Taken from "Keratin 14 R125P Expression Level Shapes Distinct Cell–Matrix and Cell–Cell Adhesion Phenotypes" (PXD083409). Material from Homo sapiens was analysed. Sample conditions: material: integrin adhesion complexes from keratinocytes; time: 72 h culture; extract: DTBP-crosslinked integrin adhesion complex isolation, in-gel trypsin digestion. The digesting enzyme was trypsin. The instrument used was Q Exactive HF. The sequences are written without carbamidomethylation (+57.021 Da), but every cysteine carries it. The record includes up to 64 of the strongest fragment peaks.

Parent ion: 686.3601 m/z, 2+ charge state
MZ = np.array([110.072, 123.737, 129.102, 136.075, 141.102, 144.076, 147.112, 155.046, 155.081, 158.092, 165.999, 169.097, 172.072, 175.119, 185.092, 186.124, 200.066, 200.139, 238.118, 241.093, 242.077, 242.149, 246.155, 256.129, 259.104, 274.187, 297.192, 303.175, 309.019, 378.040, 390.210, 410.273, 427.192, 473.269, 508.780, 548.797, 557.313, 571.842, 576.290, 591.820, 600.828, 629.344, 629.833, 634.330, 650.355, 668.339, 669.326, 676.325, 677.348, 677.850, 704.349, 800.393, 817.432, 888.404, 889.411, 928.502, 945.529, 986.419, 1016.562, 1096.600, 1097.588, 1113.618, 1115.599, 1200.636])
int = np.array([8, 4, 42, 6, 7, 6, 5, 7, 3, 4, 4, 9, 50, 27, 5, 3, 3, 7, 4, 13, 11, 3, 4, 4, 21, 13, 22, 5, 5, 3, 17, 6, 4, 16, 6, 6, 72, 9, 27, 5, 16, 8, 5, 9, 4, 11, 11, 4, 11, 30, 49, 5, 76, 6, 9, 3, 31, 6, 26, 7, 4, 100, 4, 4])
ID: NGSPAKLQWSQR
Confidence: high
Mods: none
Elemental formula: C59H94N20O18
Error: +0.1 ppm
Matched intensity: 79%
Source protein: Laminin subunit gamma-2 (LAMC2, Q13753)
Position in protein: 224-235
Species: Homo sapiens
Peak identities: 141.10 [int(PA-CO)]; 144.08 [a2]; 155.05 [b2-NH3]; 158.09 [y1-NH3]; 169.10 [int(PA)]; 172.07 [b2]; 175.12 [y1]; 185.09 [int(SP)]; 200.14 [int(AK)]; 238.12 [int(SPA-H2O)]; 241.09 [b3-H2O]; 242.08 [b3-NH3]; 242.15 [int(LQ)]; 256.13 [int(SPA)]; 259.10 [b3]; 297.19 [int(PAK)]; 303.18 [y2]; 390.21 [y3]; 410.27 [int(PAKL)]; 427.19 [b5]; 473.27 [y7^2]; 508.78 [y8^2]; 548.80 [y9-NH3^2]; 557.31 [y9^2]; 576.29 [y4]; 591.82 [y10-H2O^2]; 600.83 [y10^2]; 629.34 [y11^2]; 677.35 [p-H2O^2]; 677.85 [p-NH3^2]; 704.35 [y5]; 817.43 [y6]; 928.50 [y7-NH3]; 945.53 [y7]; 1016.56 [y8]; 1096.60 [y9-NH3]; 1113.62 [y9]